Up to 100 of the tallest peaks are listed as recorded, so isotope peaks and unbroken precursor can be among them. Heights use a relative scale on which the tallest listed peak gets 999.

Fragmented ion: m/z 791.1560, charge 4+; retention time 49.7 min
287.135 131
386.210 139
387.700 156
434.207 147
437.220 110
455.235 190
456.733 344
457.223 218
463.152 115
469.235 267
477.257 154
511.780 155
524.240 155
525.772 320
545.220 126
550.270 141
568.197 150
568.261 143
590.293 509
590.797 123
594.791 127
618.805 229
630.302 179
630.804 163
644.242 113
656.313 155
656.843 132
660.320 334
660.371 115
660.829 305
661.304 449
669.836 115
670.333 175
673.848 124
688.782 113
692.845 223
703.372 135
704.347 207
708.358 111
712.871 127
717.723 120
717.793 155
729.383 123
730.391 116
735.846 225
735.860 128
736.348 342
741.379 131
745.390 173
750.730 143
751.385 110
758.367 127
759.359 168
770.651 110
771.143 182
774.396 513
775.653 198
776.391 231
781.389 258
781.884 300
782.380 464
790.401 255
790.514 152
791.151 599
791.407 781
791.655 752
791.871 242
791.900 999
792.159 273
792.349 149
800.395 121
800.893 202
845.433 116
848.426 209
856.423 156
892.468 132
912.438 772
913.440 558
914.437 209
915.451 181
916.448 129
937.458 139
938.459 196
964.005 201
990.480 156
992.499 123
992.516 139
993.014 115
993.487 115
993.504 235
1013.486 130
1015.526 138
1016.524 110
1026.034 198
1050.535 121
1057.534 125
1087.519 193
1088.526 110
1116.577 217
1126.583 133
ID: ALSDHHIYLEGTLLKPNM(ox)VTPGHAC(pam)TQK
Certainty: 0.99
Alternative assignments: nothing close
Molecular formula: C138H221N39O42S2; Monoisotopic mass: 3160.5798 Da; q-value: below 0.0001; Protein match: Fructose-bisphosphate aldolase A (ALDOA, P04075); Residues: 216-243; Precursor neutral mass: 3160.595 Da
Labelled peaks: 550.270 y4, 758.367 y6, 912.438 y8, 1013.486 y9, 630.302 y11^2+, 735.846 y13^2+, 856.423 y15^2+, 524.240 b5, 661.304 b6, 774.396 b7, 387.700 b7^2+, 937.458 b8, 469.235 b8^2+, 1050.535 b9, 525.772 b9^2+, 590.293 b10^2+, 618.805 b11^2+, 750.730 b20^3+, 660.320 b12-H2O^2+, 1116.577 b20-H2O^2+, 791.151 prec^4+, 656.313 internal-PNM(ox)VTP, 590.797 b10^2+ isotope, 630.804 y11^2+ isotope, 736.348 y13^2+ isotope, 791.407 prec^4+ isotope, 791.655 prec^4+ 2nd isotope, 791.900 prec^4+ 3rd isotope, 913.440 y8 isotope, 914.437 y8 2nd isotope

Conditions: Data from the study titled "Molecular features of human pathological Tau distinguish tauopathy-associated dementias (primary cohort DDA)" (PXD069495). Species of origin: Homo sapiens. The sample: material: cerebral cortex; clinical group: chronic traumatic encephalopathy; extract: sarkosyl-insoluble fraction. The proteins underwent trypsin digestion. Spectrometer: timsTOF Pro.